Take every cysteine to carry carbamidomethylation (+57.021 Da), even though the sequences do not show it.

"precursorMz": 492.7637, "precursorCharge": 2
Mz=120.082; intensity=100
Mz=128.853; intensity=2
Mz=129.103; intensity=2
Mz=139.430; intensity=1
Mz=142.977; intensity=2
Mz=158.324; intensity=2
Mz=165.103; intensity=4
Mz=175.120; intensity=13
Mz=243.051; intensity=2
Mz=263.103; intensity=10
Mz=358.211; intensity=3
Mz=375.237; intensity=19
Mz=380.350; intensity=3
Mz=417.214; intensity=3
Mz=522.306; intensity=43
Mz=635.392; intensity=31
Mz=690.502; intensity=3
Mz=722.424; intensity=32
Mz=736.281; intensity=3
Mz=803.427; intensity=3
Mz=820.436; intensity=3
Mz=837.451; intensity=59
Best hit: FN(+0.98)SLFSLR (firm, 99%)
Molecular formula: C46H69N11O13; Monoisotopic mass: 983.5076 Da; Cleavages seen: 6 of 7; Protein match: Sister chromatid cohesion protein DCC1 (DSCC1, Q9BVC3); Species: Homo sapiens; Residues the ladder does not order: S6-L7
Peak assignments: F immonium 120.082 | y1 175.120 | b2 263.103 | y3-NH3 358.211 | y3 375.237 | y4 522.306 | y5 635.392 | y6 722.424 | y7 837.451

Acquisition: The biological material was derived from Homo sapiens. For digestion, trypsin was used. MS/MS fragmentation: HCD.